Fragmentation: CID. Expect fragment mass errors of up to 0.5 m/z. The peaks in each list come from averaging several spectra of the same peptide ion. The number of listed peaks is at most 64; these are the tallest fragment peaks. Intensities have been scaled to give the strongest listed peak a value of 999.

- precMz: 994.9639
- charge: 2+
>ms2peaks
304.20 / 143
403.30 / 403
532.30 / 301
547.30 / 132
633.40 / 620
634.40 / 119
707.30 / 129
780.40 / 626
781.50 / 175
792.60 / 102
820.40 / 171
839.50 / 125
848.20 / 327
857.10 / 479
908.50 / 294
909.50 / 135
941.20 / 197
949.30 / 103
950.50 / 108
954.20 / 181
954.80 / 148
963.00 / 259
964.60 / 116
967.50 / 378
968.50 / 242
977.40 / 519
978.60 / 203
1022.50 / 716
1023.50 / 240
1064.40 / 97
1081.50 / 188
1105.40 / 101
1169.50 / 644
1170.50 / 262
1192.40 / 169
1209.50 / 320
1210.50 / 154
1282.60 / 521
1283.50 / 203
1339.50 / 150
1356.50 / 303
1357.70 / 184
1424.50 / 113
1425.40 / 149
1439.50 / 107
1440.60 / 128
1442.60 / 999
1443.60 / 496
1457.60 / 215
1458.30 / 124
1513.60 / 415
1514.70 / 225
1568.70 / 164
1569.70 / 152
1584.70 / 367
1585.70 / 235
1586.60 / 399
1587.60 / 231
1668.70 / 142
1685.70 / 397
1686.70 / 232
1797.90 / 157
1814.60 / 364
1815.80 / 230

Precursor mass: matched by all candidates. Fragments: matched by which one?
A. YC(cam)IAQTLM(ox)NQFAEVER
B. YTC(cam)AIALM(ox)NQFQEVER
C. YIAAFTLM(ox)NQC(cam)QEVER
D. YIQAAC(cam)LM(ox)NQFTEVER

D, i.e. YIQAAC(cam)LM(ox)NQFTEVER.

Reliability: confident
What each peak is: 1442.60 is y11 | 1022.50 is y8 | 1169.50 is y9 | 780.40 is y6 | 633.40 is y5 | 1282.60 is y10 | 1443.60 is y11 iso1 | 857.10 is y14++ | 1513.60 is y12 | 403.30 is y3 | 1586.60 is b13 | 1685.70 is b14 | 967.50 is b8 | 1584.70 is y13 | 1814.60 is b15 | 1209.50 is b10 | 1356.50 is b11 | 532.30 is y4 | 908.50 is y7 | 1170.50 is y9 iso1 | 968.50 is b8 iso1 | 1023.50 is y8 iso1 | 1585.70 is y13 iso1 | 1686.70 is b14 iso1 | 1587.60 is b13 iso1 | 1514.70 is y12 iso1 | 1457.60 is b12 | 1283.50 is y10 iso1 | 1081.50 is b9 | 1357.70 is b11 iso1 | 781.50 is y6 iso1 | 820.40 is b7 | 1192.40 is b10-NH3 | 1568.70 is b13-H2O | 1797.90 is b15-NH3 | 1210.50 is b10 iso1 | 1339.50 is b11-NH3 | 304.20 is y2 | 1668.70 is b14-NH3 | 909.50 is y7 iso1 | 547.30 is b5 | 707.30 is b6 | 1440.60 is b12-NH3 | 634.40 is y5 iso1 | 950.50 is b8-NH3 | 1439.50 is b12-H2O | 949.30 is b8-H2O | 1064.40 is b9-NH3